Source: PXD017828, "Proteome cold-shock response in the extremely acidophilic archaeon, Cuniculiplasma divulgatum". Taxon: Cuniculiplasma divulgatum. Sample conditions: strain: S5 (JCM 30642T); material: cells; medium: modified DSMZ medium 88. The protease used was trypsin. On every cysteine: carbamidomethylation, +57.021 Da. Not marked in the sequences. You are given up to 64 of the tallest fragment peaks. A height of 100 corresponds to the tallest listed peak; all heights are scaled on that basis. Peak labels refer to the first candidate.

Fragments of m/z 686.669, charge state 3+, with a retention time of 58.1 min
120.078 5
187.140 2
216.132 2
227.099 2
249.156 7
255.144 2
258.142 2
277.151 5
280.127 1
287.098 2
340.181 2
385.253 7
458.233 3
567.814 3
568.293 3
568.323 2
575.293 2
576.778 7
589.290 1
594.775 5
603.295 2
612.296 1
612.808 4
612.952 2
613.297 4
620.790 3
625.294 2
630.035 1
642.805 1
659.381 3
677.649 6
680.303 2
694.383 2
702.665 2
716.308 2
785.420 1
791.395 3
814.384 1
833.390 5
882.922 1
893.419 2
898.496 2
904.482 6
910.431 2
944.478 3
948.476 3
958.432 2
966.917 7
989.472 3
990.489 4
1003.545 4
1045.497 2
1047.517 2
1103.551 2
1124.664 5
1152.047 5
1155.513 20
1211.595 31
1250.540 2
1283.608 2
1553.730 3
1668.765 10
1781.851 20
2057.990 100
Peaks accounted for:
120.08 → immonium F
249.16 → a2
277.15 → b2
287.10 → DNG internal
814.38 → y7
882.92 → y16-17(2+)
1155.51 → y10
1283.61 → y11
1553.73 → y14
1668.77 → y15
1781.85 → y16
2057.99 → p
First choice: YLIDNGVKPEDFNSFGSR (confidence 90%)
Chemical formula: C92H136N24O30
Calculated mass: 2056.9854 Da
Share of listed intensity explained: 50%
Backbone bonds with an ion: 6 of 17
Order taken from the database: Y1-L2, N5-V7, P9-D11, F12-R18